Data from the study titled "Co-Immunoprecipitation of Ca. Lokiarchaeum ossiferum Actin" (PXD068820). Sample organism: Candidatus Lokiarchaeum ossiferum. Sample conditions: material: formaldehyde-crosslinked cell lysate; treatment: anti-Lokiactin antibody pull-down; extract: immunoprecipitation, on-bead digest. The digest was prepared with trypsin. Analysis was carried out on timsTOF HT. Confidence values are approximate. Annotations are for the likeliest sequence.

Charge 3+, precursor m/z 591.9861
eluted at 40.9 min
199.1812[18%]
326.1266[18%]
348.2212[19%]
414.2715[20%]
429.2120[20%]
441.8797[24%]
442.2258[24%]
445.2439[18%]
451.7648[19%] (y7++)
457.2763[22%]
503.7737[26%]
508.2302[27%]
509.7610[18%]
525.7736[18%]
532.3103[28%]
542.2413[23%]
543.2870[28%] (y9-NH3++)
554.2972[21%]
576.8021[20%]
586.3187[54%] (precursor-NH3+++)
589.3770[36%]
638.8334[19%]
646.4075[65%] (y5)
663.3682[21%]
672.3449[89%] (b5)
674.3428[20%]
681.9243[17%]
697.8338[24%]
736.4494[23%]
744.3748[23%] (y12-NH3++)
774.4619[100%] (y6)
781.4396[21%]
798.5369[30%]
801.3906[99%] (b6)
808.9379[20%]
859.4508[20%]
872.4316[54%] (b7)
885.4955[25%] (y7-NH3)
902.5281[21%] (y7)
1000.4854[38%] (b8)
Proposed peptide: RISWEEAQQFVRPK
Estimated confidence: 90%
Not ruled out: nothing close
Share of listed intensity explained: 50% | Cleavages seen: 5 of 13 | From protein: Ketoisovalerate oxidoreductase subunit VorA (NEF87_002421, A0ABY6HRK0) | Location: 188-201 | Taxon: Candidatus Lokiarchaeum | Order not fixed by the main ion series: R1-E5, F10-K14